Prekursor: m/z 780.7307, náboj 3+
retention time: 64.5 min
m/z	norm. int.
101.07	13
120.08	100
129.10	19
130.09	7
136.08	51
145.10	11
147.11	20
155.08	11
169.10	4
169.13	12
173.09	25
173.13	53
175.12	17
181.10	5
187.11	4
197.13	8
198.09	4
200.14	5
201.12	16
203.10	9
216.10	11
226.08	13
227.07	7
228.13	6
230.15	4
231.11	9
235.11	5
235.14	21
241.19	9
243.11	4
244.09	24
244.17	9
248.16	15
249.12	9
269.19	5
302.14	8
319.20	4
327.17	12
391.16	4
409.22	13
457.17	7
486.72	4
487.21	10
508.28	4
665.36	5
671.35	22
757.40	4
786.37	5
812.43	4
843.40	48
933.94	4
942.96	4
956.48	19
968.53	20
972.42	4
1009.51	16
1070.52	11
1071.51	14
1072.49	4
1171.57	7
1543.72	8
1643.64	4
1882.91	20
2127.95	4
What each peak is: Imm-F = 120.08; a2 = 173.13; y1 = 147.11; y17 = 1882.91; y1-18 = 129.10; b2 = 201.12; y2 = 248.16; Imm-Q = 101.07; b4-18 = 327.17; y20^2 = 1070.52; y1-17 = 130.09; y6 = 665.36; y7 = 812.43; y2-18 = 230.15; y3 = 319.20
Potential peptides:
#1 SLSGLPADNRTDMAVFAQFATK [0.90]
Modifications: none
Elemental formula: C102H162N28O33S
Precursor error: +5.2 ppm
Share of listed intensity explained: 36%
Cleavages seen: 7 of 21
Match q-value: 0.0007
Protein match: Major surface protein (HMPREF9195_00983, A0AA87NTL4)
Residues: 362-383
Observed mass: 2339.170 Da
Residues the ladder does not order: S1-L2, S3-L5, P6-V15, A17-F19
Probably co-isolated: QDFTNLGDYVSFR [z=2] - y1 = 175.12; b2 = 244.09; b3 = 391.16; y3 = 409.22; y4 = 508.28; y5 = 671.35; y7 = 843.40; y10 = 1171.57

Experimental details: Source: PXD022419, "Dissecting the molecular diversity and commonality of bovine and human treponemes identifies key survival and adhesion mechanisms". Conditions of this sample: material: cell pellet. Protease for the digest: trypsin. Instrument of acquisition: Q Exactive.